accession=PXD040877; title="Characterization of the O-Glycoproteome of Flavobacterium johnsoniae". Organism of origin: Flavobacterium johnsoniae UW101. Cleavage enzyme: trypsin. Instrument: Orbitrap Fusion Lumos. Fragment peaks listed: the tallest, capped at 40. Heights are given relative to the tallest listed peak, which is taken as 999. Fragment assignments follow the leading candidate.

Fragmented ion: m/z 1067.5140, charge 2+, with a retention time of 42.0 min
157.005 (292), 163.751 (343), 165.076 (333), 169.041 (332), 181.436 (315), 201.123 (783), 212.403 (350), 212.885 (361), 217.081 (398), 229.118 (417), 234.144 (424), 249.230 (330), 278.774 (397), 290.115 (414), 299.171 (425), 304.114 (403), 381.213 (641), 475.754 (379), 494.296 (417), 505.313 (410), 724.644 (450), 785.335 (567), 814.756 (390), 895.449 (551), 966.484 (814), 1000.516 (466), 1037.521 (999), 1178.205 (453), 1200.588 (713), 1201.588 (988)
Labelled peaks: a2 = 201.123; b2 = 229.118; y2 = 234.144; internal-NAL = 299.171; internal-SES = 304.114; y3 = 381.213; y4 = 494.296; y8 = 895.449; y9 = 966.484; y10 = 1037.521; y11 = 1200.588; y11 13C = 1201.588
Sequence: DISESSTTIYAASENALFSK
Confidence in the match: fairly confident
Chemical formula: C92H144N22O36
Mass error: +1.0 ppm
Share of listed intensity explained: 52%
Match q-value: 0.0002
Protein match: Periplasmic ligand-binding sensor protein (Fjoh_0707, A5FM32)
Order taken from the database: D1-I2, S3-I9, S13-A16, S19-K20